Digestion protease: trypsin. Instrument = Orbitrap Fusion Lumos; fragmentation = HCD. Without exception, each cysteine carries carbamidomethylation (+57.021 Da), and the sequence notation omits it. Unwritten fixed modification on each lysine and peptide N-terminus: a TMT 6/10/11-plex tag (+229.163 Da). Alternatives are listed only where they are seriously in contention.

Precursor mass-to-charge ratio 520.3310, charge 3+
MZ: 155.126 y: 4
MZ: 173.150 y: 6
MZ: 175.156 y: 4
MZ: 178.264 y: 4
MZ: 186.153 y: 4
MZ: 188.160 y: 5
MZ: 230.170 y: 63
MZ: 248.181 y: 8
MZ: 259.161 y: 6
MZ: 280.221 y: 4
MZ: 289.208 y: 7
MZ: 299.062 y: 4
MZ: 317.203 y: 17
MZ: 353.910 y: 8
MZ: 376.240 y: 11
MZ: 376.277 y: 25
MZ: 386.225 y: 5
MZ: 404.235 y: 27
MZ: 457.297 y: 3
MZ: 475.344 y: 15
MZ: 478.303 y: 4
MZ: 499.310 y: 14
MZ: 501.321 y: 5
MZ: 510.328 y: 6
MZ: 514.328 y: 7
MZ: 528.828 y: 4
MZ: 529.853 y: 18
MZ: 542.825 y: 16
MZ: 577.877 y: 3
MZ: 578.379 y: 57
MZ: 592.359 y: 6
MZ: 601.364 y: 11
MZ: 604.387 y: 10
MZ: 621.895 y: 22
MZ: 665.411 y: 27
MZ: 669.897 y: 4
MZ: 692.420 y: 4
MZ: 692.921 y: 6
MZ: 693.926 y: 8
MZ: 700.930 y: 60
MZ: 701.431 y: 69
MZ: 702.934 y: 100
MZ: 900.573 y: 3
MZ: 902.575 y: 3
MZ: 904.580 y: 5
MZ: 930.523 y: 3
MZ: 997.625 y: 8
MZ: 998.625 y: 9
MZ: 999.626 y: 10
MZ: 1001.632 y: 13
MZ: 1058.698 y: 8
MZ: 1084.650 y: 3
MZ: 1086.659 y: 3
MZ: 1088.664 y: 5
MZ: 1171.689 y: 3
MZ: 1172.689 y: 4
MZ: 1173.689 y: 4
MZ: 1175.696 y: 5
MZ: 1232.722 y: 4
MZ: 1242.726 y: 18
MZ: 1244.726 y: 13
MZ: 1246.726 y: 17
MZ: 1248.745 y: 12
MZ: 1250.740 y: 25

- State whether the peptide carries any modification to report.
  No reportable modification.

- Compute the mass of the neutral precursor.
  Computed: 1557.971 Da. Method: (m/z − 1.00728) × 3.

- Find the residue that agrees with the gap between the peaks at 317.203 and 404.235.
  Difference 87.032, in line with serine (S) (residue mass 87.032).

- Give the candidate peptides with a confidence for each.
  SSPPKEVK [very strong]

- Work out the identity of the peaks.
  376.277: y1
475.344: y2
604.387: y3
1058.698: y5
529.853: y5^2
578.379: y6^2
621.895: y7^2
317.203: b1
404.235: b2
478.303: b5^2
1084.650: b6
542.825: b6^2
592.359: b7^2
386.225: b2-18
289.208: a1
376.240: a2
514.328: parent-18^3
230.170: tag ion

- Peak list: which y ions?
  y1, y2, y3, y5, y6 and y7.

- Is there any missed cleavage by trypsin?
  Cleavage did not occur after K5; the total is 1.

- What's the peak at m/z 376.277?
  The peak at m/z 376.277 is assigned to y1, which represents the last residue (K), charge 1+.